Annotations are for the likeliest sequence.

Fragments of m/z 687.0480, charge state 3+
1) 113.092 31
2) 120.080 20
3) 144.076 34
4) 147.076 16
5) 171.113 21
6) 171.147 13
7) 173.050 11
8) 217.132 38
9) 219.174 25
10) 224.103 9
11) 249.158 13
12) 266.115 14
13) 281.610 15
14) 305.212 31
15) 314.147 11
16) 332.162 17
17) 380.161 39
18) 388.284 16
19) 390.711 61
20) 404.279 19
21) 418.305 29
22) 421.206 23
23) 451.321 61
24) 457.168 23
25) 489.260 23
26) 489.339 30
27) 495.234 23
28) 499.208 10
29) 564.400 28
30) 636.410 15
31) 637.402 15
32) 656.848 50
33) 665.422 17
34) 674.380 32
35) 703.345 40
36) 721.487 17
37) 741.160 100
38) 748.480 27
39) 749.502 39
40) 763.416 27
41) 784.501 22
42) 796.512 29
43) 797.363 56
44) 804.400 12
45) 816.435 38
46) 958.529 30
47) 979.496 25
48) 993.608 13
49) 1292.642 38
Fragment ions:
  489.260 y3 +QWR
  703.345 y5 +VD
  816.435 y6 +L
  979.496 y7 +Y
  418.305 b1 +(tmtpro)-I
  489.339 b2 +A
  636.410 b3 +F
  749.502 b4 +I
  993.608 b6 +PF
  1292.642 y10-H2O
  332.162 internal-PFS
  120.080 imm(F)
Match: (tmtpro)-IAFIPFSYLVDQWR
Estimated probability: 0.99
Mods: a TMTpro tag on the N-terminus
Mass error: -2.0 ppm
Matched intensity: 24%
Cleavages seen: 9 of 13
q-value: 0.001
Taxon: Homo sapiens
Precursor neutral mass: 2058.122 Da
Stretches of unproven order: P5-F6, V10-D11, Q12-R14

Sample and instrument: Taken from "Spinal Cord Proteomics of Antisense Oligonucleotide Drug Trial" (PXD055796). The sample comes from Homo sapiens. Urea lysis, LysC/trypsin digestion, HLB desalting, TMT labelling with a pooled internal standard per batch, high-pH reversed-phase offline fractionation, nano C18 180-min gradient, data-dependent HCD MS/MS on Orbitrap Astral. Conditions of this sample: run type: fraction series; material: spinal cord tissue; extract: high-pH reversed-phase peptide fraction; fraction: 57. Proteolysis: trypsin. The mass spectrometer used was Orbitrap Astral, with HCD as the fragmentation method.